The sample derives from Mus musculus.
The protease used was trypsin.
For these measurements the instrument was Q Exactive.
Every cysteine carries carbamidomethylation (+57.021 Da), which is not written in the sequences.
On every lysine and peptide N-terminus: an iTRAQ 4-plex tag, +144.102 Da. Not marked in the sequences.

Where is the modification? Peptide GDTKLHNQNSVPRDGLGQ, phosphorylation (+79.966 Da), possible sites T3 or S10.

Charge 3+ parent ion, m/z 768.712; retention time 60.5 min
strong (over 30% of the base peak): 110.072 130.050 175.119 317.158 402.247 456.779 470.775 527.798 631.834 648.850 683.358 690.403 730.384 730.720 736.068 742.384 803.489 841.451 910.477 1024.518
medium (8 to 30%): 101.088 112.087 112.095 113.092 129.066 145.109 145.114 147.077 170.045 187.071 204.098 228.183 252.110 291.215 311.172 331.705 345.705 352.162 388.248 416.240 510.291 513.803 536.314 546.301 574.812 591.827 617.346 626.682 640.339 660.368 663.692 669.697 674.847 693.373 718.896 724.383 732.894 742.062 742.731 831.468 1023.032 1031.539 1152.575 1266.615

It is S10, and not T3, that fits b6(2+) at 470.775, b7(2+) at 527.798 and b4 at 690.403. The peptide is GDTKLHNQNS[Phospho]VPRDGLGQ; the site is S10.

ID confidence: strong
Assignments:
742.384  y7
527.798  b7(2+)
110.072  immonium H
910.477  y9-H3PO4
317.158  b2
470.775  b6(2+)
683.358  b10-H3PO4(2+)
690.403  b4
1024.518  y10-H3PO4
648.850  b9(2+)
130.050  y1-NH3
803.489  b5
841.451  y8
402.247  b5(2+)
591.827  b8(2+)
147.077  y1
145.109  intact tag
345.705  b4(2+)
1266.615  y12-H3PO4
187.071  y2-NH3
732.894  b11-H3PO4(2+)
640.339  b9-NH3(2+)
204.098  y2
252.110  internal HN
129.066  y1-H2O
112.087  immonium R-NH3
1152.575  y11-H3PO4